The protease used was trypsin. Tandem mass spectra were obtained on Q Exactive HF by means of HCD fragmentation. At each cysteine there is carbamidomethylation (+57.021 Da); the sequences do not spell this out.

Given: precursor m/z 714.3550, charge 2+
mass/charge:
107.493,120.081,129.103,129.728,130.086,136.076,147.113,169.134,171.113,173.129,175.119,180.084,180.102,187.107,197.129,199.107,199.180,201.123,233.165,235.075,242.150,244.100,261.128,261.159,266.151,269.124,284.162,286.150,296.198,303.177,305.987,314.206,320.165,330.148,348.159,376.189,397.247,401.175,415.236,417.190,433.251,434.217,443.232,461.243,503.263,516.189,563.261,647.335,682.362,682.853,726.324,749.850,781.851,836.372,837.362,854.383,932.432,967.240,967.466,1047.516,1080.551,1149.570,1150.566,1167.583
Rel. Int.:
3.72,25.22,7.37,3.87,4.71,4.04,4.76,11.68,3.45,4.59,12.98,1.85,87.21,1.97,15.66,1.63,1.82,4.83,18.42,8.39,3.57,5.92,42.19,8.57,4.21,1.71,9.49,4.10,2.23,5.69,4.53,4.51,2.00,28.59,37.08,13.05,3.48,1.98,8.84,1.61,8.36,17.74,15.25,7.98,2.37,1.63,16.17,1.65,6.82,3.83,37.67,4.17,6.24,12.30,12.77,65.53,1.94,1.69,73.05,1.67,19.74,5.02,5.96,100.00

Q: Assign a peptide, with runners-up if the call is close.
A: LM(ox)SLIQYEMQR
Posterior probability: 99%

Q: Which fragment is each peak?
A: imm. Y (136.076), internal SL-CO (173.129), y1 (175.119), b2-CH4SO (197.129), internal SL (201.123), internal M(ox)S (235.075), internal IQ (242.150), b2 (261.128), b3-CH4SO (284.162), y2-NH3 (286.150), internal SLI-H2O (296.198), y2 (303.177), internal SLI (314.206), a3 (320.165), b3-H2O (330.148), b3 (348.159), b4-CH4SO (397.247), y3-NH3 (417.190), a4 (433.251), y3 (434.217), b4-H2O (443.232), b4 (461.243), y4 (563.261), y5 (726.324), y6-H2O (836.372), y6-NH3 (837.362), y6 (854.383), y7 (967.466), y8 (1080.551), y9-H2O (1149.570), y9-NH3 (1150.566), y9 (1167.583)

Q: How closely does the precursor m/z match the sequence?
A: The calculated m/z is 714.3547, so the error is +0.4 ppm.